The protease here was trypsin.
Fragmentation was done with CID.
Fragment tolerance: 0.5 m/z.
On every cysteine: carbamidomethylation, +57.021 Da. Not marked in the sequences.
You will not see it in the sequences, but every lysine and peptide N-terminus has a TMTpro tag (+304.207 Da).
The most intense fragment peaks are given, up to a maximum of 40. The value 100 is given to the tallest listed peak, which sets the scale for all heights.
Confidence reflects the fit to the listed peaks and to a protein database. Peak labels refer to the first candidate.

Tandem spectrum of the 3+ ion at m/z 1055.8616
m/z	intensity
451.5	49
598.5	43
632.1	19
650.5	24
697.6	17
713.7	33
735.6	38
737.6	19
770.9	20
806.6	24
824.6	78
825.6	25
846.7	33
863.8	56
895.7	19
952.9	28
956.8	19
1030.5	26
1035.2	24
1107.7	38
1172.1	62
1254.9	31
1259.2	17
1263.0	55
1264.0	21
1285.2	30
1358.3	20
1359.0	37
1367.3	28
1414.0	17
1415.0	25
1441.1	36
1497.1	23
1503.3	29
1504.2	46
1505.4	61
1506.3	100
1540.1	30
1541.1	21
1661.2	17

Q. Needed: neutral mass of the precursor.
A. Neutral mass = 3 × (m/z − 1.00728) = 3164.563 Da.

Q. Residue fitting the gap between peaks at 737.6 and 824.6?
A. A difference of 87.0 is observed; it matches serine (S), residue mass 87.0.

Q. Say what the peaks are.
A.
451.5	y_1 +K
598.5	y_2 +F
735.6	y_3 +H
1263.0	y_8
632.1	y_8^2
713.7	y_9^2 +Y
1540.1	y_10 +N
770.9	y_10^2
956.8	y_14^2
1030.5	y_15^2 +F
650.5	b_3 +ESE
737.6	b_4 +S
824.6	b_5 +S
1107.7	b_8 +PGE
1254.9	b_9 +F
1441.1	b_11 +SV
952.9	b_15^2
806.6	b_5-H2O
863.8	y_4 or y_12^2
825.6	b_5 iso1
1264.0	y_8 iso1
1541.1	y_10 iso1

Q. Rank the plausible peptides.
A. ESESSPGEFSVSVNYGDQVQHFK, 99%

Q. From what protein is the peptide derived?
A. GRB2-related adapter protein (GRAP, Q13588), residues 87 to 109.